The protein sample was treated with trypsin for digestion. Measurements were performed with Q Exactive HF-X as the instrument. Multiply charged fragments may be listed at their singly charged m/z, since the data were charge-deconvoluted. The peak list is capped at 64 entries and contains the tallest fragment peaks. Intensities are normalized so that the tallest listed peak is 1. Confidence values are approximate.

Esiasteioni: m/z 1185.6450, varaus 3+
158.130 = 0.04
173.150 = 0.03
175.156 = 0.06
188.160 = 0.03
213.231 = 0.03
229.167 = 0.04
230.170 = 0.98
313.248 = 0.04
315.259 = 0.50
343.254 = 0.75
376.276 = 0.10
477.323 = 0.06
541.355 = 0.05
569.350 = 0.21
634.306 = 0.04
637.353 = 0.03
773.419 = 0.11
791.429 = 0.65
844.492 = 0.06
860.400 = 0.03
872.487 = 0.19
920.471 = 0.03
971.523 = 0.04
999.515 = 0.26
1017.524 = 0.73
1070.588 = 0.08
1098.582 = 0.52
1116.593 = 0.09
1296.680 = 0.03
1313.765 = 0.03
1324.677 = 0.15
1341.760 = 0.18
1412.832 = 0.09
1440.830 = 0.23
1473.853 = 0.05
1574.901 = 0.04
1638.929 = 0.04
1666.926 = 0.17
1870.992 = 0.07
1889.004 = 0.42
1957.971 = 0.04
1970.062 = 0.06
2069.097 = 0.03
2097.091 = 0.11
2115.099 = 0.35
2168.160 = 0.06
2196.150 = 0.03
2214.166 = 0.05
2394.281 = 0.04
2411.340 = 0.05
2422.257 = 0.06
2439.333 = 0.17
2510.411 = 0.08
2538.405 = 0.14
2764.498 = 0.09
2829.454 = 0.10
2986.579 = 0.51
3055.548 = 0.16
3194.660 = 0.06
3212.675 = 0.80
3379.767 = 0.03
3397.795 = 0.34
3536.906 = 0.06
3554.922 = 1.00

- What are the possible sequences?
  [+229.1629]-IPEPGC[+57.0215]TK[+229.1629]VPEPGC[+57.0215]TK[+229.1629]VPEPGC[+57.0215]TK[+229.1629] (prob. 0.99)

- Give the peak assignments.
  * 376.276 = y1
* 477.323 = y2
* 637.353 = y3
* 791.429 = y5
* 920.471 = y6
* 1017.524 = y7
* 1116.593 = y8
* 1473.853 = y9
* 1574.901 = y10
* 1889.004 = y13
* 2115.099 = y15
* 2214.166 = y16
* 2986.579 = y21
* 3212.675 = y23
* 343.254 = b1
* 569.350 = b3
* 1341.760 = b8
* 1440.830 = b9
* 1666.926 = b11
* 2439.333 = b16
* 2538.405 = b17
* 2764.498 = b19
* 773.419 = y5-H2O
* 999.515 = y7-H2O
* 1098.582 = y8-H2O
* 1870.992 = y13-H2O
* 2097.091 = y15-H2O
* 2196.150 = y16-H2O
* 3194.660 = y23-H2O
* 315.259 = a1
* 541.355 = a3
* 1313.765 = a8
* 1412.832 = a9
* 1638.929 = a11
* 2411.340 = a16
* 2510.411 = a17
* 3554.922 = precursor
* 872.487 = PGC[+57.0215]TK[+229.1629]V internal
* 230.170 = cleaved tag

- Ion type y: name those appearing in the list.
  y1, y2, y3, y5, y6, y7, y8, y9, y10, y13, y15, y16, y21 and y23.